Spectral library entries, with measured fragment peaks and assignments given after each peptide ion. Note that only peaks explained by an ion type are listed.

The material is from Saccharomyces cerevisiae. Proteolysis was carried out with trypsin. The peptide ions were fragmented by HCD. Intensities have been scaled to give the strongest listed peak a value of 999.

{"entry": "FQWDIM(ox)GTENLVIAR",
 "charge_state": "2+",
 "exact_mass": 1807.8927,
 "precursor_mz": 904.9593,
 "peaks": [[120.0816,999,"F immonium"],[159.0926,300,"W immonium"],[175.1197,201,"y1"],[246.1579,204,"y2"],[259.1067,148,"b2-NH3"],[276.1364,624,"b2"],[302.1139,191,"internal WD"],[359.2433,149,"y3"],[972.5533,476,"y9"],[1055.5953,249,"y10-CH4SO"],[1119.5823,192,"y10"]]}
ID confidence: 0.99